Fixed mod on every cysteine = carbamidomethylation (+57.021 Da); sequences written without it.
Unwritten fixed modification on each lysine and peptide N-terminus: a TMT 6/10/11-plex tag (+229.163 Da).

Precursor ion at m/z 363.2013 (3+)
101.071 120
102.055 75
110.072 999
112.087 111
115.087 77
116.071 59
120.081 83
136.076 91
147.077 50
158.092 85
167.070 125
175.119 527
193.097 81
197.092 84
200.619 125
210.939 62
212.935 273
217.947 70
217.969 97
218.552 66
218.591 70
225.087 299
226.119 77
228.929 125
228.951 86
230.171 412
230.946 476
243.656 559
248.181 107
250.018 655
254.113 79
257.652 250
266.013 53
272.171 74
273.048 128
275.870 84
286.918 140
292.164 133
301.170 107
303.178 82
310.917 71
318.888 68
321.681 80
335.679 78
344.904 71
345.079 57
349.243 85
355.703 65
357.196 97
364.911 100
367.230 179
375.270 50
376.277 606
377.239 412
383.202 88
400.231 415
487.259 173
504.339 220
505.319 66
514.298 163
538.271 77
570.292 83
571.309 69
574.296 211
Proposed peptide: FHSSPQR
How sure: very strong, 99%
Mods: only the fixed ones
Elemental formula: C45[13C]4H75N14[15N]O13
Calculated mass: 1086.5773 Da
Precursor mass error: +4.3 ppm
Intensity explained: 44%
Bonds covered: 6 of 6
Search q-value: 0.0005
Residues the ladder does not order: none
Ions assigned:
  101.071 immonium Q
  110.072 immonium H
  112.087 immonium R-NH3
  120.081 immonium F
  158.092 y_1-NH3
  175.119 y_1
  200.619 y_3²⁺
  230.171 cleaved tag
  257.652 b_2²⁺
  292.164 b_3-H2O²⁺
  301.170 b_3²⁺
  303.178 y_2
  335.679 b_4-H2O²⁺
  349.243 a_1
  357.196 parent-H2O³⁺
  377.239 b_1
  383.202 y_3-NH3
  400.231 y_3
  487.259 y_4
  514.298 b_2
  574.296 y_5

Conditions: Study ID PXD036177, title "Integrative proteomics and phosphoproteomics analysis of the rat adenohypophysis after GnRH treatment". Biological source: Rattus norvegicus. Sample details: material: adenohypophysis; multiplexed conditions: negative control and GnRH (gonadorelin) treated. Digestion: trypsin. Fragmentation: HCD; instrument: Q Exactive HF.